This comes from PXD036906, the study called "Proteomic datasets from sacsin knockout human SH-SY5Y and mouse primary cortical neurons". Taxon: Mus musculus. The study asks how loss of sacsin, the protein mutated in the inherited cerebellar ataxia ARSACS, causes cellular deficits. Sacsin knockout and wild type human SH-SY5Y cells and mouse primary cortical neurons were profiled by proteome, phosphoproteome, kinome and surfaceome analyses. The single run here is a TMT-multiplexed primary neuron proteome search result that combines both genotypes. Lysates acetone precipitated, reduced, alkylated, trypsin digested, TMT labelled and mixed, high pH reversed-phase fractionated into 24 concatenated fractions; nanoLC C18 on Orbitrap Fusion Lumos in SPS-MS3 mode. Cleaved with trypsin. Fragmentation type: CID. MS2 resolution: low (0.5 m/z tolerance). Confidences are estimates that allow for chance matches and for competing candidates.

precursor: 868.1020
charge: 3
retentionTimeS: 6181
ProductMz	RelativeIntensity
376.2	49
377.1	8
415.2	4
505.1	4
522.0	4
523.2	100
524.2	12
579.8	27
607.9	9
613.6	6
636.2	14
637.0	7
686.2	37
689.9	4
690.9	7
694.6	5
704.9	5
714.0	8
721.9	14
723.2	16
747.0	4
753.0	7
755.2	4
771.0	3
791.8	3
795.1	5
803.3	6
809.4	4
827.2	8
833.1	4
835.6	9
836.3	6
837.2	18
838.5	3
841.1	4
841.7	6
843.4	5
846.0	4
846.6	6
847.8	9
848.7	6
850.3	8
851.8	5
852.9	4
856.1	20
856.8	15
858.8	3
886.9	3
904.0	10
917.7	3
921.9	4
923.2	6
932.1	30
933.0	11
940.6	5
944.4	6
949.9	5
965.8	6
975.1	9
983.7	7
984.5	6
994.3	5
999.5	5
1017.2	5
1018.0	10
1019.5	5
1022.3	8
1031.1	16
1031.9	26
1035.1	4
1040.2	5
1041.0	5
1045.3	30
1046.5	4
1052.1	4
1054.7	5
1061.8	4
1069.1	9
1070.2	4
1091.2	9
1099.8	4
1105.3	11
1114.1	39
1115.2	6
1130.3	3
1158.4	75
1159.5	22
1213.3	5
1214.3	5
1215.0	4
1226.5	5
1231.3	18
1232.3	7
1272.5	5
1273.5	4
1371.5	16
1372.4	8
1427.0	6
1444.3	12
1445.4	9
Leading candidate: [+229.1629]-GQC[+57.0215]DLELINVC[+47.9847]NENSLFK[+229.1629]
Estimated confidence: high
PTMs: a TMT 6/10/11-plex tag on the N-terminus, carbamidomethylation on C3, trioxidation on C11 and a TMT 6/10/11-plex tag on K18 | Bonds covered: 11 of 17 | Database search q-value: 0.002 | Residues whose order the peaks leave open: G1-L5, C11-E13
Fragment annotation:
y2+: 523.2
b8+ or y17++: 1158.4
y1+: 376.2
b17++: 1114.1
b10++: 686.2
b7+: 1045.3
b6+: 932.1
b8++: 579.8
y8+: 1231.3
y5+: 837.2
b10+: 1371.5
y4+: 723.2
y3+: 636.2
y2+ 13C: 524.2
b6+ 13C: 933.0
b17-H2O++ or b17-NH3++: 1105.3
y12++: 835.6
b10+ 13C: 1372.4
y1+ 13C: 377.1
b15++: 983.7
y8+ 13C: 1232.3
b5+: 803.3
y8-NH3+: 1214.3
b9+: 1272.5
b7+ 13C: 1046.5
y2-H2O+: 505.1
b9+ 13C: 1273.5